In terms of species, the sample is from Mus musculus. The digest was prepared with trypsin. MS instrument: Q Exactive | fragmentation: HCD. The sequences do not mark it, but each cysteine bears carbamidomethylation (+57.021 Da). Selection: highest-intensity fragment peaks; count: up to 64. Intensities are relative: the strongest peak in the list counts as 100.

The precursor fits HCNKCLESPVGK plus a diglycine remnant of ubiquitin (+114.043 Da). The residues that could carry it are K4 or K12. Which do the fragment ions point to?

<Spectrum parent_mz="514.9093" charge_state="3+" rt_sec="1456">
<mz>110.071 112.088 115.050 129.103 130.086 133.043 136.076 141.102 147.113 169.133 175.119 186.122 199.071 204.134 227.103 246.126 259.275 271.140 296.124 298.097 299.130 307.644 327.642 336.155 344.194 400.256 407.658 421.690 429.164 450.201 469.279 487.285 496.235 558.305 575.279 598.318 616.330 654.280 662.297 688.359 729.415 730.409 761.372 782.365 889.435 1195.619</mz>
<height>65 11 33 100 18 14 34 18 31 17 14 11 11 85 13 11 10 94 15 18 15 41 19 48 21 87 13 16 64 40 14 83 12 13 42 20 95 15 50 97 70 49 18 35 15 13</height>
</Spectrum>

K4 bears the modification, and the peptide is HCNK[GG]CLESPVGK. A modification at K4 accounts for y2 at 204.134, y4 at 400.256 and y6 at 616.330, whereas one at K12 does not.

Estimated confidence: 0.99
Peak annotations: 147.113 y1 | 204.134 y2 | 400.256 y4 | 487.285 y5 | 616.330 y6 | 729.415 y7 | 298.097 b2 | 654.280 b4 | 327.642 b4^2 | 407.658 b5^2 | 129.103 y1-H2O | 130.086 y1-NH3 | 186.122 y2-H2O | 469.279 y5-H2O | 598.318 y6-H2O | 110.071 H immonium | 133.043 C(cam) immonium